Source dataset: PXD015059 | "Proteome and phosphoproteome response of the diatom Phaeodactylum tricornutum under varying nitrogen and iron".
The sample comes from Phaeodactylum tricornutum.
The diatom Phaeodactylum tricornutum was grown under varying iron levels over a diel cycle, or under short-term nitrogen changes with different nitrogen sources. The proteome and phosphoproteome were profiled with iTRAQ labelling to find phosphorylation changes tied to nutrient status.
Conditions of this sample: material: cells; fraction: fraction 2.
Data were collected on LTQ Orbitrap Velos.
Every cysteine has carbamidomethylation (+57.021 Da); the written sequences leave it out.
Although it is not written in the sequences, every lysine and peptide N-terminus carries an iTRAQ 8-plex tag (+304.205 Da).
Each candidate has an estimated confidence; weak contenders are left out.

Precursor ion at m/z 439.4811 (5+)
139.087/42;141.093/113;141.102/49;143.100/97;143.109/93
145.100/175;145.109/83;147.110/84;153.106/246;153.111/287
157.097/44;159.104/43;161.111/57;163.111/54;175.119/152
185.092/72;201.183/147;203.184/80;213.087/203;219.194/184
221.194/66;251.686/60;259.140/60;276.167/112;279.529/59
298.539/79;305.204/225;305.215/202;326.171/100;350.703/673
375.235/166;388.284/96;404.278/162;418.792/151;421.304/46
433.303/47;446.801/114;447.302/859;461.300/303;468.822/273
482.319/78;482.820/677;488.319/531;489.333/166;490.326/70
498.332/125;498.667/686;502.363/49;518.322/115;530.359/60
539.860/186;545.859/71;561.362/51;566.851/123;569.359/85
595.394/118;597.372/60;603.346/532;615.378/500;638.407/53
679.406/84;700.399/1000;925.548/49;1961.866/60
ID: VKGAPKPDLVTR
Posterior probability: 99%
Mods: only the fixed ones
Calculated monoisotopic mass: 2192.3773 Da
Precursor error: -3.7 ppm
Cleavages seen: 11 of 11
Observed mass: 2192.369 Da
Order not shown by the fragments: none
Annotated peaks:
- y1+, 175.12
- y2+, 276.17
- y3+, 375.24
- y4+, 488.32
- y5+, 603.35
- y6+, 700.40
- y6++, 350.70
- y7++, 566.85
- y8++, 615.38
- y10++, 679.41
- y11+++, 597.37
- b1+, 404.28
- b2++, 418.79
- b3++, 447.30
- b4++, 482.82
- b6+++, 498.67
- b8+++, 569.36
- y2-NH3+, 259.14
- int. PD-CO, 185.09
- int. PD, 213.09
- int. PDL, 326.17
- int. KG, 490.33
- int. PK-CO, 502.36
- int. PK, 530.36
- int. KGA, 561.36
- tag ion, 305.22